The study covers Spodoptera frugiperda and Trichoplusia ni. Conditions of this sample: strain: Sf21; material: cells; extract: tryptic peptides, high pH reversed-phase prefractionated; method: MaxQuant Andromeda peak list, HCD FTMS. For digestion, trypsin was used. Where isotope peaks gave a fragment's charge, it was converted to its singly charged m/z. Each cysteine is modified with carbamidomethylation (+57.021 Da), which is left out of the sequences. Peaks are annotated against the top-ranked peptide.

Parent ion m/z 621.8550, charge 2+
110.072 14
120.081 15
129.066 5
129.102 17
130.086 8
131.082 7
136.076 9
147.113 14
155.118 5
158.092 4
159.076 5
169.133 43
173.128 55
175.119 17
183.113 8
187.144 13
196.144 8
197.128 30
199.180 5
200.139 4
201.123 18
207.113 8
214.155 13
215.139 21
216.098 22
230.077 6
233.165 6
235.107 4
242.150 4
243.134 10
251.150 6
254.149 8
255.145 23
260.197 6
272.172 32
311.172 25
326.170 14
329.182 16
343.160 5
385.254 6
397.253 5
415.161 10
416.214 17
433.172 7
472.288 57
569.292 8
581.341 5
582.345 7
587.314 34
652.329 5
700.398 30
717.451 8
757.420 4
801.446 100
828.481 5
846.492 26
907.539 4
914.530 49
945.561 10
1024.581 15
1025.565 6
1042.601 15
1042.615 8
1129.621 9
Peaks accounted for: 175.119 -> y1+ +R, 272.172 -> y2+ +P, 385.254 -> y3+ +I, 472.288 -> y4+ +S, 587.314 -> y5+ +D, 700.398 -> y6+ +L, 801.446 -> y7+ +T, 914.530 -> y8+ +I, 1129.621 -> y10+ +SQ, 201.123 -> b2+ +LS, 329.182 -> b3+ +Q, 158.092 -> y1-NH3+, 255.145 -> y2-NH3+, 1024.581 -> y9-H2O+, 1025.565 -> y9-NH3+, 183.113 -> b2-H2O+, 311.172 -> b3-H2O+, 173.128 -> a2+, 187.144 -> internal IT-CO, 197.128 -> internal IT-H2O, 214.155 -> internal QI-CO, 215.139 -> internal IT, 216.098 -> internal SQ, 242.150 -> internal QI
Sequence: LSQITLDSIPR
Assignment confidence: 0.99
Not ruled out: -
Mods: none
Backbone bonds with an ion: 10 of 10
Residues the ladder does not order: none